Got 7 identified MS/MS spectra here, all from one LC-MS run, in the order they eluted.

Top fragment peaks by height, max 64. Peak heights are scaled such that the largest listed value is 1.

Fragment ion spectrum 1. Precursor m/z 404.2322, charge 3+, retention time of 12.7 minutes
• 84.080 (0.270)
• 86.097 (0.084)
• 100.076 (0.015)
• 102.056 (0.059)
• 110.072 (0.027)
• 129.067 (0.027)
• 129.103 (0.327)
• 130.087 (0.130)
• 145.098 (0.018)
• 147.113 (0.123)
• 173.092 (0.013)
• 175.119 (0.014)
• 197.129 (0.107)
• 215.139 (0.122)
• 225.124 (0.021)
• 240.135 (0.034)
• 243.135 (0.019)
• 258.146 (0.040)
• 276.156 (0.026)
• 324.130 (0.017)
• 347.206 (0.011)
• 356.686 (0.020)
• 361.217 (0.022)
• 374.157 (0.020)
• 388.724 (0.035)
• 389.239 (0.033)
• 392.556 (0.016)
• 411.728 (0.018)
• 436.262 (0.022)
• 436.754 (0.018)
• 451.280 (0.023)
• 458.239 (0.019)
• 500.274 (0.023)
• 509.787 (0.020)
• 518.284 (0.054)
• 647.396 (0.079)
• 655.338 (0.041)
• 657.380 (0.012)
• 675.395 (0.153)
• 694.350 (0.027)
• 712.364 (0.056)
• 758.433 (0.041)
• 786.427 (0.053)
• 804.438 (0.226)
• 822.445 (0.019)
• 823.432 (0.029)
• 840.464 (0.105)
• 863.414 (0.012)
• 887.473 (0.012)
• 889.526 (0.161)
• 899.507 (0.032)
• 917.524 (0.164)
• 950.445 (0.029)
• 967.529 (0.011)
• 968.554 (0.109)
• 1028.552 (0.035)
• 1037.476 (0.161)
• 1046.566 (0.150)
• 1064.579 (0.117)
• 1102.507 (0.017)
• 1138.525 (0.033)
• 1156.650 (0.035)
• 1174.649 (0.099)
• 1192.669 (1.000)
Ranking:
#1 EIKKGHEIEK (confidence 0.99)
Molecular formula: C53H91N15O17; Calculated monoisotopic mass: 1209.6717 Da; Mass error: +2.5 ppm; Explained intensity: 55%; From protein: Microtubule-associated tumor suppressor 1 (MTUS1, Q9ULD2)
Fragment ions: 129.10 -> y1-H2O | 84.08 -> immonium K-NH3 | 804.44 -> b7-H2O | 917.52 -> b8-H2O | 675.40 -> b6-H2O | 1046.57 -> b9-H2O | 130.09 -> y1-NH3 | 147.11 -> y1 | 215.14 -> a2 | 1064.58 -> b9 | 968.55 -> y8 | 840.46 -> y7 | 86.10 -> immonium L/I | 102.06 -> a1 | 712.36 -> y6 | 518.28 -> y4 | 655.34 -> y5 | 258.15 -> y2-H2O | 389.24 -> y3 | 823.43 -> y7-NH3 | 694.35 -> y6-H2O | 110.07 -> immonium H | 276.16 -> y2 | 500.27 -> y4-H2O | 451.28 -> internal KKGH | 361.22 -> y9^3 | 225.12 -> b2-H2O | 356.69 -> y6^2 | 243.14 -> b2 | 822.45 -> b7 | 411.73 -> b7^2 | 324.13 -> internal GHE | 347.21 -> b6^2

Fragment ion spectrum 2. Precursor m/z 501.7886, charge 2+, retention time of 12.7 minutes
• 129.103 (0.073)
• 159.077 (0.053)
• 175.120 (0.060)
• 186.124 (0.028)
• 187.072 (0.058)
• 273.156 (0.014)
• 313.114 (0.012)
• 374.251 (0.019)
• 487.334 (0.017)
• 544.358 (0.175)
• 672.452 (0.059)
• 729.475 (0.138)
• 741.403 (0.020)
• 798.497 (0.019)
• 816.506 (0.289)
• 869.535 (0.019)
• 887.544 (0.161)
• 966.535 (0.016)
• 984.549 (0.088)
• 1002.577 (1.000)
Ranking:
#1 DASGKGLAKR (confidence 0.99)
Molecular formula: C41H75N15O14; Calculated monoisotopic mass: 1001.5618 Da; Mass error: +0.9 ppm; Explained intensity: 92%; From protein: Tapasin (TAPBP, O15533)
Fragment ions: 1002.58 -> parent | 816.51 -> y8 | 544.36 -> y5 | 887.54 -> y9 | 729.48 -> y7 | 175.12 -> y1 | 672.45 -> y6 | 187.07 -> b2 | 159.08 -> a2 | 186.12 -> internal GK | 798.50 -> y8-H2O | 374.25 -> y3 | 869.54 -> y9-H2O | 487.33 -> y4 | 273.16 -> internal SGK | 313.11 -> b4-H2O

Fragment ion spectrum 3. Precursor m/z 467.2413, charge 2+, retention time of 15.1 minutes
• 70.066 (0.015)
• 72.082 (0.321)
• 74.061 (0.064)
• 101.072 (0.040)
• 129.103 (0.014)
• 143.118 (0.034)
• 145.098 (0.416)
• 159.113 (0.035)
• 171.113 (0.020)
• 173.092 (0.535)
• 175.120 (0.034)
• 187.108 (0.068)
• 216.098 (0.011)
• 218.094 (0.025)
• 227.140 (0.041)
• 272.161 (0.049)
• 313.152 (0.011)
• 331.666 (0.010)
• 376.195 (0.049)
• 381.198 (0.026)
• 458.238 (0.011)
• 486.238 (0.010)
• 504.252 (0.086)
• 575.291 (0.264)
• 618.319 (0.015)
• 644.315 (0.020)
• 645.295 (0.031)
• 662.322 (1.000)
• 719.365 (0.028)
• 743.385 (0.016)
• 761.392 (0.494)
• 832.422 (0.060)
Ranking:
#1 TAVSAQNSR (confidence 0.99)
Molecular formula: C36H64N14O15; Calculated monoisotopic mass: 932.4676 Da; Mass error: +0.5 ppm; Explained intensity: 96%; From protein: Forkhead box protein O3 (FOXO3, O43524)
Fragment ions: 662.32 -> y6 | 173.09 -> b2 | 761.39 -> y7 | 145.10 -> a2 | 72.08 -> immonium V | 575.29 -> y5 | 504.25 -> y4 | 187.11 -> internal VS | 74.06 -> a1 | 832.42 -> y8 | 376.20 -> y3 | 272.16 -> b3 | 101.07 -> immonium Q | 159.11 -> internal VS-CO | 143.12 -> internal AV-CO | 175.12 -> y1 | 645.30 -> y6-NH3 | 381.20 -> y7^2 | 644.32 -> y6-H2O | 171.11 -> internal AV | 743.39 -> y7-H2O | 458.24 -> parent-H2O^2 | 331.67 -> y6^2 | 486.24 -> y4-H2O

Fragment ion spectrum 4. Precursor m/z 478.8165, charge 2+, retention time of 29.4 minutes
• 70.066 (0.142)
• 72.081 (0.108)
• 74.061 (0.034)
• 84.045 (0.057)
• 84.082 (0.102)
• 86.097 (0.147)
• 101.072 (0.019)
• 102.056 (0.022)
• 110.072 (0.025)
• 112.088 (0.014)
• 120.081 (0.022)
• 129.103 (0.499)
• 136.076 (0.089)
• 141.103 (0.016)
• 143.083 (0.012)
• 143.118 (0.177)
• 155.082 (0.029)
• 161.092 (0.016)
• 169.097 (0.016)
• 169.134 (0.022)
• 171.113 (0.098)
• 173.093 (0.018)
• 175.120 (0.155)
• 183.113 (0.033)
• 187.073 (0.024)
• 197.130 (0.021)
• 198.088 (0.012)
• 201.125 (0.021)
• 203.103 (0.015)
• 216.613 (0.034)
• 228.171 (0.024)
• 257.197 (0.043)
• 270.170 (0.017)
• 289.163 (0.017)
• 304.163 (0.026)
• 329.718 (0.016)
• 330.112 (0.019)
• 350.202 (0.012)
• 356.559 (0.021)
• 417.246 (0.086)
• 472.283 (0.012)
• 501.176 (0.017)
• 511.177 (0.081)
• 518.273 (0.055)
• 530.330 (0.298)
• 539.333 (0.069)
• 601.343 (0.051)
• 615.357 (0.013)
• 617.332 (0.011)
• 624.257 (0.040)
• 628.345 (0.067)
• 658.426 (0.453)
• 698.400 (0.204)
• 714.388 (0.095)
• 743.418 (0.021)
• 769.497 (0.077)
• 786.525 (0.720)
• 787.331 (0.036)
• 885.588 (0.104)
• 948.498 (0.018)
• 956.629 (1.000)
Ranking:
#1 AVKKLIER (confidence 0.99)
Molecular formula: C43H81N13O11; Calculated monoisotopic mass: 955.6179 Da; Mass error: +0.6 ppm; Explained intensity: 65%; From protein: Unconventional myosin-Id (MYO1D, O94832)
Fragment ions: 956.63 -> parent | 786.53 -> y6 | 658.43 -> y5 | 530.33 -> y4 | 143.12 -> a2 | 175.12 -> y1 | 86.10 -> immonium L/I | 72.08 -> immonium V | 885.59 -> y7 | 84.08 -> immonium K-NH3 | 171.11 -> b2 | 417.25 -> y3 | 769.50 -> y6-NH3 | 84.05 -> immonium E-H2O | 257.20 -> internal KK | 304.16 -> y2 | 228.17 -> internal VK | 102.06 -> immonium E | 329.72 -> y5^2 | 112.09 -> immonium R-NH3

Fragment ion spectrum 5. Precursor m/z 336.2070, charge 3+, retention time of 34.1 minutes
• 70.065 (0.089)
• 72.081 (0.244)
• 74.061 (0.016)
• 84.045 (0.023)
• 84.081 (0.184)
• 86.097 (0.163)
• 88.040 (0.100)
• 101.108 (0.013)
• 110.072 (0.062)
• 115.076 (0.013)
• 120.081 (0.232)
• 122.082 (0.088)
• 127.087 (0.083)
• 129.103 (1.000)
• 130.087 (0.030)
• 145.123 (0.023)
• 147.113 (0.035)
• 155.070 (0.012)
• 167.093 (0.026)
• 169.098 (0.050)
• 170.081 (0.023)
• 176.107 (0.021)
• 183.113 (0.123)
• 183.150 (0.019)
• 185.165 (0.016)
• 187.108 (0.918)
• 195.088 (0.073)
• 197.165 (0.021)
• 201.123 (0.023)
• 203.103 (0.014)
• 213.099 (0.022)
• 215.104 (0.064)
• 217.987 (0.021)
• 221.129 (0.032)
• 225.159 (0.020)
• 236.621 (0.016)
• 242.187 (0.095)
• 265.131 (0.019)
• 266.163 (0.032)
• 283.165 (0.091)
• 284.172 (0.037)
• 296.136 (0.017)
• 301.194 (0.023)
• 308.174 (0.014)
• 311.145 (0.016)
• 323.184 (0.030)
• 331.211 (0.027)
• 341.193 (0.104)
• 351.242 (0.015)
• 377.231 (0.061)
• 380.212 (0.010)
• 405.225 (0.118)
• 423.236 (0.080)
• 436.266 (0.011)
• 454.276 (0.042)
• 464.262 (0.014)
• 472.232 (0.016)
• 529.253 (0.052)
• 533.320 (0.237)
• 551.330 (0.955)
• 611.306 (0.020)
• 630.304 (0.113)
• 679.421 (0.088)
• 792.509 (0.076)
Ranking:
#1 DVLKPLGHK (confidence 0.99)
Molecular formula: C46H79N13O12; Calculated monoisotopic mass: 1005.5971 Da; Mass error: +2.0 ppm; Explained intensity: 73%; From protein: Developmentally-regulated GTP-binding protein 1 (DRG1, Q9Y295)
Fragment ions: 129.10 -> y1-H2O | 551.33 -> y5 | 187.11 -> a2 | 72.08 -> immonium V | 84.08 -> immonium K-NH3 | 86.10 -> immonium L/I | 405.23 -> internal PLGH | 341.19 -> y3 | 88.04 -> a1 | 242.19 -> internal LK | 70.07 -> immonium P | 679.42 -> y6 | 792.51 -> y7 | 195.09 -> internal GH | 215.10 -> b2 | 110.07 -> immonium H | 454.28 -> y4 | 284.17 -> y2 | 147.11 -> y1 | 266.16 -> y2-H2O | 130.09 -> y1-NH3 | 323.18 -> y3-H2O | 167.09 -> internal GH-CO | 74.06 -> y1^2 | 308.17 -> internal LGH | 101.11 -> immonium K | 436.27 -> y4-H2O

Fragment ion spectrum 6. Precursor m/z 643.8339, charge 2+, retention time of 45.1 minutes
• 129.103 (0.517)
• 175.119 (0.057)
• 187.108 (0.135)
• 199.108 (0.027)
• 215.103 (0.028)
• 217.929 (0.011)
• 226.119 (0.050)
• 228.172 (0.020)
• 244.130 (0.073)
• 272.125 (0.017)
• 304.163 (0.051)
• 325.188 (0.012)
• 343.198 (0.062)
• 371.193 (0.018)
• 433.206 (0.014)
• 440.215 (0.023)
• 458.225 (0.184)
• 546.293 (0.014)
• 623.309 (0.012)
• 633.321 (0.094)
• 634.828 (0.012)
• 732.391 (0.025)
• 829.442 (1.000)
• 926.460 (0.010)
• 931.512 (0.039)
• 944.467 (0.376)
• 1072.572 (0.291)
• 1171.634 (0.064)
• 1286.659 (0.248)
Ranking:
#1 DVKDPVSIEER (confidence 0.99)
Molecular formula: C54H91N15O21; Calculated monoisotopic mass: 1285.6514 Da; Mass error: +1.4 ppm; Explained intensity: 81%; From protein: Eukaryotic translation initiation factor 3 subunit B (EIF3B, P55884)
Fragment ions: 829.44 -> y7 | 944.47 -> y8 | 1072.57 -> y9 | 1286.66 -> parent | 458.23 -> b4 | 187.11 -> a2 | 633.32 -> y5 | 244.13 -> internal KD | 1171.63 -> y10 | 343.20 -> b3 | 175.12 -> y1 | 304.16 -> y2 | 215.10 -> b2 | 732.39 -> y6 | 440.22 -> b4-H2O | 228.17 -> internal VK | 371.19 -> b7^2 | 433.21 -> y3 | 546.29 -> y4 | 325.19 -> b3-H2O | 634.83 -> parent-H2O^2 | 926.46 -> y8-H2O

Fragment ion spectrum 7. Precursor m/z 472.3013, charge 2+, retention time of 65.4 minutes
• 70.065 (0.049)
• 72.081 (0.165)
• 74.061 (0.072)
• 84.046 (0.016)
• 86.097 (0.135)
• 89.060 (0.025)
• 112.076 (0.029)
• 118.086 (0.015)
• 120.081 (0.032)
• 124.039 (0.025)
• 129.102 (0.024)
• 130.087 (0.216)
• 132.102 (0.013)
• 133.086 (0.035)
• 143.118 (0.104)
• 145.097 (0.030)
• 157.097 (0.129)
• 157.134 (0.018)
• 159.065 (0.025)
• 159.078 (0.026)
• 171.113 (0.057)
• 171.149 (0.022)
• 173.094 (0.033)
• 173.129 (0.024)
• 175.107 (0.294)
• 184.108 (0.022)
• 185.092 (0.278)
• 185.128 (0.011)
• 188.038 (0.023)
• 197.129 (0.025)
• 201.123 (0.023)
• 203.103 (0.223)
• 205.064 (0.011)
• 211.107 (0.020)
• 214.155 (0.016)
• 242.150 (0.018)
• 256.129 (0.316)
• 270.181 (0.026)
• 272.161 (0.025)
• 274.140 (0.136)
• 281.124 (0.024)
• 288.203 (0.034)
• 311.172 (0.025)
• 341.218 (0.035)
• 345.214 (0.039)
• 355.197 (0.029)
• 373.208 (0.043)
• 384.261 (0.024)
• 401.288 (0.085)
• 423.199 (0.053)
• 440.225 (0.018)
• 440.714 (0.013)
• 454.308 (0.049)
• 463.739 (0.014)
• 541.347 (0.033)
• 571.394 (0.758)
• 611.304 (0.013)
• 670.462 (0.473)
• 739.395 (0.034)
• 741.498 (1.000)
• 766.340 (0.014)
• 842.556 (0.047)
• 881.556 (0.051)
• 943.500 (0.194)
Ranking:
#1 TTAVVALIR (confidence 0.99)
Molecular formula: C42H78N12O12; Calculated monoisotopic mass: 942.5862 Da; Mass error: +1.9 ppm; Explained intensity: 75%; From protein: Protein phosphatase 1G (PPM1G, O15355)
Fragment ions: 741.50 -> y7 | 571.39 -> y5 | 670.46 -> y6 | 256.13 -> b3-H2O | 175.11 -> a2 | 185.09 -> b2-H2O | 203.10 -> b2 | 72.08 -> immonium V | 274.14 -> b3 | 86.10 -> immonium L/I | 143.12 -> internal AV-CO | 401.29 -> y3 | 74.06 -> a1 | 171.11 -> internal AV | 373.21 -> b4 | 345.21 -> a4 | 341.22 -> internal AVVA | 288.20 -> y2 | 173.09 -> internal TA | 145.10 -> internal TA-CO | 355.20 -> b4-H2O | 270.18 -> internal AVV | 272.16 -> internal TAV | 384.26 -> y3-NH3 | 157.13 -> internal AL-CO | 185.13 -> internal AL

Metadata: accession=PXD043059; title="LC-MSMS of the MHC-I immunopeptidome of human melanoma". Source species: Homo sapiens. The sample: extract: MHC class I immunoprecipitated peptides. These are peptides measured without any protease digest. Analysis was carried out on orbitrap.